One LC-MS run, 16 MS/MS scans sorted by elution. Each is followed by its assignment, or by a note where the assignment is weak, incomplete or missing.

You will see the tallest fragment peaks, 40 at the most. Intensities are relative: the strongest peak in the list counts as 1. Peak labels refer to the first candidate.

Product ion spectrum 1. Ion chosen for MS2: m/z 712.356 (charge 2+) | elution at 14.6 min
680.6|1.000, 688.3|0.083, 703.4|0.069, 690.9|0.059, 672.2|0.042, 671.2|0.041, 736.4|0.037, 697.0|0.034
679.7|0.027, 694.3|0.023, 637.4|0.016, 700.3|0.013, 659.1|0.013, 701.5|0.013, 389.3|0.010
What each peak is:
mz,ion
389.3,y3
736.4,y6
688.3,b4
671.2,b4-NH3
703.4,precursor-H2O(2+)
Possible identities:
  (tmt)-TNQDAM(ox)ETLR (60%)
  something unlisted (40%)
Precursor neutral mass: 1422.697 Da

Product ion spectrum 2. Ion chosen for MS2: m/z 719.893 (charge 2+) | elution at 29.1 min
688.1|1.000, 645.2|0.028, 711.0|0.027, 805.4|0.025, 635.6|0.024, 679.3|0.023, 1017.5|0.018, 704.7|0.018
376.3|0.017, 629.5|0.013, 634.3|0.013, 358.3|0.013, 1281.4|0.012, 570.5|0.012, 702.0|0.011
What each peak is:
mz,ion
376.3,y1
635.6,y3
805.4,y5
634.3,b3
711.0,precursor-H2O(2+)
Possible identities:
  (tmt)-QM(ox)EGIC(cam)VK(tmt) (90%)
Theoretical neutral mass: 1437.7726 Da; Bonds covered: 3 of 7; Precursor neutral mass: 1437.771 Da; Residues the ladder does not order: Q1-E3, G4-I5, C6-V7

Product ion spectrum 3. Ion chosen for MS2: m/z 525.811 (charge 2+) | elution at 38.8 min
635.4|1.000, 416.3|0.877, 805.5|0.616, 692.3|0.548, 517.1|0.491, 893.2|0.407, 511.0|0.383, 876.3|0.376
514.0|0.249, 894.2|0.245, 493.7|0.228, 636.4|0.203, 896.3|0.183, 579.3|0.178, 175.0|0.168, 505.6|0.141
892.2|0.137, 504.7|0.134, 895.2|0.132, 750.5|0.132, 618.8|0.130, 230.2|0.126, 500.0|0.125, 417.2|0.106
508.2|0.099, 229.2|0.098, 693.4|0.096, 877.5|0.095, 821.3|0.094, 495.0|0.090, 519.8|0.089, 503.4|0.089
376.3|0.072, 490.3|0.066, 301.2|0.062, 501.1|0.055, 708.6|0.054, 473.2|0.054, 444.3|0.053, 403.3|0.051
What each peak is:
mz,ion
175.0,y1
635.4,y5
750.5,y6
301.2,b1
416.3,b2
579.3,b3
692.3,b4
805.5,b5
876.3,b6
229.2,y2-NH3
517.1,precursor-H2O(2+)
417.2,b2 M+1
636.4,y5 M+1
693.4,b4 M+1
877.5,b6 M+1
Possible identities:
  (tmt)-ADYLIAR (99%)
Theoretical neutral mass: 1049.6072 Da; Bonds covered: 6 of 6; Precursor neutral mass: 1049.607 Da; Residues the ladder does not order: none

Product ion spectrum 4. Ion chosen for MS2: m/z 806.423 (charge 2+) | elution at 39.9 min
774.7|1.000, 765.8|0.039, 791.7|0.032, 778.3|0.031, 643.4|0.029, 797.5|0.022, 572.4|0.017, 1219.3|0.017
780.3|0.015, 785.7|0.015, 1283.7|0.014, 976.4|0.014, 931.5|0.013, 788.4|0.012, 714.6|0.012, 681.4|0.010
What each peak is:
mz,ion
572.4,b3
797.5,precursor-H2O(2+)
Possible identities:
  (tmt)-VNEM(ox)IVTGQYGR (90%)
Theoretical neutral mass: 1610.8289 Da; Bonds covered: 1 of 11; Precursor neutral mass: 1610.831 Da; Residues the ladder does not order: V1-E3, M4-R12

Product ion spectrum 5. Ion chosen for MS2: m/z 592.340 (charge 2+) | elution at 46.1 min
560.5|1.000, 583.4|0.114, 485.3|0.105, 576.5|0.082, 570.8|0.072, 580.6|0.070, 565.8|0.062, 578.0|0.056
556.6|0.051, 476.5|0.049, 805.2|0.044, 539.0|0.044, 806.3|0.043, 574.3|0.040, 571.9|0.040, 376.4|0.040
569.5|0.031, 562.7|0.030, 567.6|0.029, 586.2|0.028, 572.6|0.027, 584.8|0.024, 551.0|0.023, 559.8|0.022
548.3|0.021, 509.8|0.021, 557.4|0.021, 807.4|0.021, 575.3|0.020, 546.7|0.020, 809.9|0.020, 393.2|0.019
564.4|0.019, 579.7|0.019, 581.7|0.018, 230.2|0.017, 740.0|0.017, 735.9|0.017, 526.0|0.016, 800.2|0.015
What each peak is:
mz,ion
583.4,precursor-H2O(2+)
Possible identities:
  (tmt)-VM(ox)VYSALR (45%)
  something unlisted (55%)
Precursor neutral mass: 1182.665 Da

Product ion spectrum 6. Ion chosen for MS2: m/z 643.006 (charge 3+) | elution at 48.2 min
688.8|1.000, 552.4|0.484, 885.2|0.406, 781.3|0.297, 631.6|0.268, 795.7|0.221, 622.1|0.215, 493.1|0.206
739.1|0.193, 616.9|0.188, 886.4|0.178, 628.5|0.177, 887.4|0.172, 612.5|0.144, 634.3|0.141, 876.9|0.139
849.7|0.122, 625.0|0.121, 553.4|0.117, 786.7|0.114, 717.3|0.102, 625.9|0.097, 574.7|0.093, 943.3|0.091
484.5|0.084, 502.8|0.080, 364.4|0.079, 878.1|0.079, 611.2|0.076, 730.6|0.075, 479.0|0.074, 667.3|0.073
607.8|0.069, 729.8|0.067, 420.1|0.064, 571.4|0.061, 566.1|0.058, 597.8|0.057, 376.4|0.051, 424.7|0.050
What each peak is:
mz,ion
552.4,y4
667.3,y5
781.3,y12(2+)
571.4,b3
364.4,b4(2+)
574.7,b7(2+)
688.8,b9(2+)
739.1,b10(2+)
795.7,b11(2+)
876.9,b12(2+)
493.1,b6(2+) or b10(3+)
553.4,y4 M+1
Possible identities:
  (tmt)-HGFRQEYLDTLYR (99%)
Theoretical neutral mass: 1925.9951 Da; Bonds covered: 9 of 12; Precursor neutral mass: 1925.996 Da; Residues the ladder does not order: G2-F3, Q5-Y7

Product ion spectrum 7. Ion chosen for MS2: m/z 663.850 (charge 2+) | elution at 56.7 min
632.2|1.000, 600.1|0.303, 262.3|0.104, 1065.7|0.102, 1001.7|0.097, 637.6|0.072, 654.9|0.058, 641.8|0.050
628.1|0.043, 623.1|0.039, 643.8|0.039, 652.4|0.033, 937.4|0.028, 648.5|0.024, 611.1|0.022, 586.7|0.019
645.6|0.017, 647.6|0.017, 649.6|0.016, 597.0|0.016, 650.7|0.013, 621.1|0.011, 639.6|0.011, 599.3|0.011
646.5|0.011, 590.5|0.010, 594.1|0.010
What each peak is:
mz,ion
262.3,y2
1065.7,b7
654.9,precursor-H2O(2+)
Possible identities:
  (tmt)-LSM(ox)M(ox)LLDSR (60%)
  something unlisted (40%)
Precursor neutral mass: 1325.685 Da

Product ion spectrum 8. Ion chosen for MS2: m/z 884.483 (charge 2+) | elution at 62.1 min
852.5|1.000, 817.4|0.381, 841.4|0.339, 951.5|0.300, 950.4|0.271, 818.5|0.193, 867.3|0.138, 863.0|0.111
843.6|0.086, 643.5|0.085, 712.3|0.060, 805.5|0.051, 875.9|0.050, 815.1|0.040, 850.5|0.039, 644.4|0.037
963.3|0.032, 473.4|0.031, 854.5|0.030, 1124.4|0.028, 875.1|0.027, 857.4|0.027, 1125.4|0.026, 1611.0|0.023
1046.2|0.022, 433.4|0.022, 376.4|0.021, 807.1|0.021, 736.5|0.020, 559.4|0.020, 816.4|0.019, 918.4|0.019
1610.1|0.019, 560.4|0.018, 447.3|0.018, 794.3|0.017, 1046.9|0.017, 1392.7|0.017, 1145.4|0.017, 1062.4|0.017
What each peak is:
mz,ion
376.4,y1
433.4,y2
736.5,y5
850.5,y6
559.4,b3
805.5,b5
473.4,y7-H2O(2+)
Possible identities:
  (tmt)-ESLM(ox)VLNSSEGK(tmt) (90%)
Theoretical neutral mass: 1766.9490 Da; Bonds covered: 6 of 11; Precursor neutral mass: 1766.951 Da; Residues the ladder does not order: E1-L3, M4-V5, S8-E10

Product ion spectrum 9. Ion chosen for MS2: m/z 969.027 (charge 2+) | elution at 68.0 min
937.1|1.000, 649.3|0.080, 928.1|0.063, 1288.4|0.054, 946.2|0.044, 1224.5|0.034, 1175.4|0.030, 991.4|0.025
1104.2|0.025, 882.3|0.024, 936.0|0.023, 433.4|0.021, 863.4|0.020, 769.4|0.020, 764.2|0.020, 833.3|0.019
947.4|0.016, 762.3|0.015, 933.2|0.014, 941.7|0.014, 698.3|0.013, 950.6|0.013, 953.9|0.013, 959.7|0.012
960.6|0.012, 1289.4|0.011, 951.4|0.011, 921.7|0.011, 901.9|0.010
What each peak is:
mz,ion
433.4,y2
863.4,y6
991.4,y7
1175.4,y9
946.2,b7
947.4,b7 M+1
Possible identities:
  (tmt)-M(ox)SNALAIQVDSEGK(tmt) (99%)
Theoretical neutral mass: 1936.0341 Da; Bonds covered: 4 of 13; Precursor neutral mass: 1936.039 Da; Residues the ladder does not order: M1-L5, A6-I7, V9-E12, G13-K14

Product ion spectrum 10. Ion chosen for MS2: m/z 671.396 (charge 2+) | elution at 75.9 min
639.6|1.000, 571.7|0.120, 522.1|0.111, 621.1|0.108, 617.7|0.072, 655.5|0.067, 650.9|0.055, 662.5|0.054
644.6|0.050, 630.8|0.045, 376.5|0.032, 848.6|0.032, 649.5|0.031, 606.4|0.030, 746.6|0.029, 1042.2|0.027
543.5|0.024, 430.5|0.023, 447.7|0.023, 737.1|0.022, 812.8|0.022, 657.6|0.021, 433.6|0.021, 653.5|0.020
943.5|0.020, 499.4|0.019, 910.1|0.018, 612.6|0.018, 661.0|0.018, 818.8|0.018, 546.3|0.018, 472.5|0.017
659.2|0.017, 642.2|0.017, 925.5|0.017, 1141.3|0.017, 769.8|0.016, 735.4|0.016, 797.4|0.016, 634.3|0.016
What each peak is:
mz,ion
376.5,y1
430.5,b2
543.5,b3
653.5,y3-NH3
644.6,a4
662.5,precursor-H2O(2+)
Possible identities:
  (tmt)-TVIEM(ox)FK(tmt) (90%)
Theoretical neutral mass: 1340.7780 Da; Bonds covered: 3 of 6; Precursor neutral mass: 1340.777 Da; Residues the ladder does not order: T1-V2, E4-F6

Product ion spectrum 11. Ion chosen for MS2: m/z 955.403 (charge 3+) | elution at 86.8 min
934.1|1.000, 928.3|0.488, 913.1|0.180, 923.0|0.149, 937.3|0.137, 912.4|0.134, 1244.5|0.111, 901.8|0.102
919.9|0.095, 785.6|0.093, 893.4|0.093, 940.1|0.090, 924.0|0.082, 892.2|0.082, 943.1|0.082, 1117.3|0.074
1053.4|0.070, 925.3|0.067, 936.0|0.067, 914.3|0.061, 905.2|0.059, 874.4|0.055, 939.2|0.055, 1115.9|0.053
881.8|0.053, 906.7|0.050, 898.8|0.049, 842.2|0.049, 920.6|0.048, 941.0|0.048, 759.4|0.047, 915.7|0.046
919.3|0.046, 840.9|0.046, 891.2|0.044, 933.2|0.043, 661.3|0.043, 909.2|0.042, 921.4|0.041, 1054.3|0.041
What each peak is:
mz,ion
661.3,y9(2+)
874.4,y13(2+)
1115.9,y17(2+)
1244.5,y19(2+)
840.9,b12(2+)
Possible identities:
  (tmt)-M(ox)PC(cam)PPEC(cam)PESLHDLM(ox)C(cam)QC(cam)WR (90%)
Theoretical neutral mass: 2863.1881 Da; Bonds covered: 5 of 19; Precursor neutral mass: 2863.187 Da; Residues the ladder does not order: P2-C3, P4-C7, P8-L11, D13-R20

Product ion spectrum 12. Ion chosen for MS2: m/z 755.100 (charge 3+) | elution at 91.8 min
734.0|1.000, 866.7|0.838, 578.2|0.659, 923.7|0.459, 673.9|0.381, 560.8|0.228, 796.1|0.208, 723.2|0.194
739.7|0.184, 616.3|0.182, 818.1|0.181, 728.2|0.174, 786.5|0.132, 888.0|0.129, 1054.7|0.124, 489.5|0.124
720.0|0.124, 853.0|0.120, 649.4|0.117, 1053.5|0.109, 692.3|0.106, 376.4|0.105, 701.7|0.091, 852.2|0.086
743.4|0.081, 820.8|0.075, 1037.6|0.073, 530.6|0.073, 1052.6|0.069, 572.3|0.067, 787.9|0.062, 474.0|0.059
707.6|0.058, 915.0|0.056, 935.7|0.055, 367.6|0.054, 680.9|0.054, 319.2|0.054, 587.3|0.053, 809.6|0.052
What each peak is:
mz,ion
376.4,y1
489.5,y2
673.9,y4
786.5,y5
818.1,y10(2+)
866.7,y11(2+)
578.2,y11(3+)
616.3,y12(3+)
649.4,y13(3+)
692.3,y14(3+)
319.2,b2
739.7,b10(2+)
796.1,b11(2+)
888.0,b13(2+)
935.7,b14-H2O(2+)
923.7,y6 or y12(2+)
Possible identities:
  (ac)-M(ox)EVNPPK(tmt)QEHLLALK(tmt) (99%)
Theoretical neutral mass: 2262.2812 Da; Bonds covered: 9 of 14; Precursor neutral mass: 2262.278 Da; Residues the ladder does not order: P6-H10, L12-A13

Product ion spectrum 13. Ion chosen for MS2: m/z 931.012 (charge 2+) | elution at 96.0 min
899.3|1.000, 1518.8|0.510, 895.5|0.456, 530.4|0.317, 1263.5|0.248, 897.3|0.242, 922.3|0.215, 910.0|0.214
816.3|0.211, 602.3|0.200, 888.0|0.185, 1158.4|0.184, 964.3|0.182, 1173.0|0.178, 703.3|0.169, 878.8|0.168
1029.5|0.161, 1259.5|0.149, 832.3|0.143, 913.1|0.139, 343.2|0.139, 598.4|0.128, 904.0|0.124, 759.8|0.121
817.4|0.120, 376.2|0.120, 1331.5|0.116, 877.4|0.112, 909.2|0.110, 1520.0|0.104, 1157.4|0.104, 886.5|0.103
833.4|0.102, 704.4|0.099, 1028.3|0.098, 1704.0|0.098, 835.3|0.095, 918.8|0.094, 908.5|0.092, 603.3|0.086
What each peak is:
mz,ion
376.2,y1
530.4,y3
835.3,y6
964.3,y7
1263.5,y10
1518.8,y13
759.8,y13(2+)
343.2,b1
598.4,b4
897.3,b7
1331.5,b11
922.3,precursor-H2O(2+)
1520.0,y13 M+1
Possible identities:
  (tmt)-LPSAPSDEASFPGK(tmt) (90%)
Theoretical neutral mass: 1860.0035 Da; Bonds covered: 6 of 13; Precursor neutral mass: 1860.009 Da; Residues the ladder does not order: P2-A4, P5-D7, A9-F11, P12-G13

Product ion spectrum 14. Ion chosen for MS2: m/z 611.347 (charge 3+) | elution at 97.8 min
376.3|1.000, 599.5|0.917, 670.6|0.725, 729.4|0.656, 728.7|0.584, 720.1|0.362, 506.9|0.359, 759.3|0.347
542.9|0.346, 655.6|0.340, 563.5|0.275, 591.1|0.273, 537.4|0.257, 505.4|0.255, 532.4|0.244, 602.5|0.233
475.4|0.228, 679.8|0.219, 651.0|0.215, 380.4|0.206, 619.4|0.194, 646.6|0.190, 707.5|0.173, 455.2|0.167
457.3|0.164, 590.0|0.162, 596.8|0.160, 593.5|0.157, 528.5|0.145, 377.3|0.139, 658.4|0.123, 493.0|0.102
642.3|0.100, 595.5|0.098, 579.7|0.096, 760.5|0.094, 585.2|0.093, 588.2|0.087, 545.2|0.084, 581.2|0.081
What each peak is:
mz,ion
376.3,y1
475.4,y2
532.4,y3
619.4,y4
537.4,y8(2+)
658.4,b4
759.3,b5
542.9,b8(2+)
651.0,b10(2+)
670.6,b11-H2O(2+)
720.1,b12-H2O(2+)
377.3,y1 M+1
760.5,b5 M+1
Possible identities:
  (tmt)-APM(ox)ITPDLESGVK(tmt) (99%)
Theoretical neutral mass: 1831.0167 Da; Bonds covered: 7 of 12; Precursor neutral mass: 1831.019 Da; Residues the ladder does not order: A1-I4, P6-L8

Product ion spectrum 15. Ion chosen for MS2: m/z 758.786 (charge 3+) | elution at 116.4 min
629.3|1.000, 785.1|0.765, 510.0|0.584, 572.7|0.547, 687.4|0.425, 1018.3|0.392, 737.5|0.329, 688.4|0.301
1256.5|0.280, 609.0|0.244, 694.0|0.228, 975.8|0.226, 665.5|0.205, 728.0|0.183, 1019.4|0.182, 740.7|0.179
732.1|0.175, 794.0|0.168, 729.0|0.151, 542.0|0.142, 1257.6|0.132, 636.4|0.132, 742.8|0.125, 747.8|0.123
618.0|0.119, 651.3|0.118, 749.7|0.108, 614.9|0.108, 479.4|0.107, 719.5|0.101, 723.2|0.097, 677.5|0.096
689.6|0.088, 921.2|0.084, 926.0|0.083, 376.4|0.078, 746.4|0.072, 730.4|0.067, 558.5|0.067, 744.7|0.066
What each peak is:
mz,ion
376.4,y1
636.4,y3
737.5,y4
921.2,y6
1018.3,y7
510.0,y7(2+)
479.4,b4(2+)
572.7,b5(2+)
1256.5,b6
629.3,b6(2+)
677.5,b7(2+)
719.5,y4-H2O
1019.4,y7 M+1
1257.6,b6 M+1
Possible identities:
  (tmt)-K(tmt)IQEWIPPSTPYK(tmt) (99%)
Theoretical neutral mass: 2273.3392 Da; Bonds covered: 7 of 12; Precursor neutral mass: 2273.336 Da; Residues the ladder does not order: K1-E4, P8-S9, P11-Y12

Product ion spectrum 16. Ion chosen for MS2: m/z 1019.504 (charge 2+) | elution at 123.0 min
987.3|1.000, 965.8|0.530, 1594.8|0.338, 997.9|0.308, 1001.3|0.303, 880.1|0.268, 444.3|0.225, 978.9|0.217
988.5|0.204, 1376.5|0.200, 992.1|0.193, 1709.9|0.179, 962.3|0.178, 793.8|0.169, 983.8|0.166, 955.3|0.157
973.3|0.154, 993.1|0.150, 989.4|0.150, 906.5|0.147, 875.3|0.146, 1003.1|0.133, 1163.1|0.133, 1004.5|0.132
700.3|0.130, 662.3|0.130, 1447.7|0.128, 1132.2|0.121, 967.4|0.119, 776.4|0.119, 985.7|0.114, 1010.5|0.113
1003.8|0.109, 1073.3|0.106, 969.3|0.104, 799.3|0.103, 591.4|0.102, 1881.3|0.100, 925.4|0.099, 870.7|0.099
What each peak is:
mz,ion
906.5,y7
1376.5,y11
1447.7,y12
1594.8,y13
1709.9,y14
444.3,b2
591.4,b3
662.3,b4
776.4,b5
875.3,b6
985.7,b7-H2O
1010.5,precursor-H2O(2+)
Possible identities:
  (tmt)-VDFANVQEQASWVC(cam)R (99%)
Theoretical neutral mass: 2036.9941 Da; Bonds covered: 7 of 14; Precursor neutral mass: 2036.993 Da; Residues the ladder does not order: Q7-E8, Q9-R15

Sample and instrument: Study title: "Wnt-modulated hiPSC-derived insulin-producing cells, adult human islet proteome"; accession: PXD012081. The sample derives from Homo sapiens. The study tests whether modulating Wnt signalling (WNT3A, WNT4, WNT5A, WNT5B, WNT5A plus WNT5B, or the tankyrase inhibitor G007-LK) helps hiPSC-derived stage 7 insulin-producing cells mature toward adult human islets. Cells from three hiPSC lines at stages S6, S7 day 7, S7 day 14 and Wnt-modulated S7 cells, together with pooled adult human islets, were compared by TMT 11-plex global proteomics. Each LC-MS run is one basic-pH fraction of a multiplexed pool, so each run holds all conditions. Conditions of this sample: run type: fraction series; material: hiPSC-derived pancreatic endocrine cells and adult pancreatic islets (mixed in TMT pool); extract: basic pH reversed-phase peptide fraction. Enzyme: trypsin. Fragmentation: CID; instrument: Orbitrap Fusion. Expect fragment mass errors of up to 0.5 m/z.